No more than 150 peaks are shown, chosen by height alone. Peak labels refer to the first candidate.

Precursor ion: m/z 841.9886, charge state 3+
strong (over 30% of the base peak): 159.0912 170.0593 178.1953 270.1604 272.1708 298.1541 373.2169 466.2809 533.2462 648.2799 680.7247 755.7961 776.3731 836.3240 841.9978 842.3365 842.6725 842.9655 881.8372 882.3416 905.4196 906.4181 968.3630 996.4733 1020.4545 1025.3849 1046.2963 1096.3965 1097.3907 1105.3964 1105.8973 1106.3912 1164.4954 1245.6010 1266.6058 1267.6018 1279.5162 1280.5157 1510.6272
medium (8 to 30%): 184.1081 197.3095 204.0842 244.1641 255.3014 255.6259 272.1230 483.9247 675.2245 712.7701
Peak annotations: 159.09 is immonium W | 272.17 is y2 | 298.15 is b2-17 | 373.22 is y3 | 533.25 is y4 | 648.28 is y5 | 680.72 is b11^2+ | 755.80 is y13^2+ | 776.37 is y6 | 836.32 is prec-17^3+ | 881.84 is y15^2+ | 882.34 is y15^2+ isotope | 905.42 is y7 | 906.42 is y7 isotope | 1020.45 is y8 | 1025.38 is y18^2+ | 1096.40 is y19-18^2+ | 1105.40 is y19^2+ | 1105.90 is y19^2+ isotope | 1106.39 is y19^2+ 2nd isotope | 1164.50 is y10 | 1279.52 is y11 | 1280.52 is y11 isotope
Top hit: WKC[Carbamidomethyl]DGDHDC[Carbamidomethyl]ADGSDEKDC[Carbamidomethyl]TPR (prob. 99%)
Formula: C98H146N32O41S3; Bond coverage: 13 of 20; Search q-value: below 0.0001; From protein: Prolow-density lipoprotein receptor-related protein 1 (LRP1, Q07954); Protein positions: 3592-3612; Species: Homo sapiens

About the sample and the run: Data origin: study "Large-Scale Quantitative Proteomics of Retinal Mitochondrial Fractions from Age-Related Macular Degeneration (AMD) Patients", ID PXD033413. The sample comes from Homo sapiens. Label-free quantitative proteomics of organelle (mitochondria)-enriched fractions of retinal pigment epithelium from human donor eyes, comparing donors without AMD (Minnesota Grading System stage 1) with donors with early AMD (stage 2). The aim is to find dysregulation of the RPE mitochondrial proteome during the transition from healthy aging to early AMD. Recorded for this sample: material: retinal pigment epithelium, organelle-enriched fraction; clinical group: early AMD (Minnesota Grading System stage 2). The protease used was trypsin. Spectrometer: Orbitrap Fusion Lumos.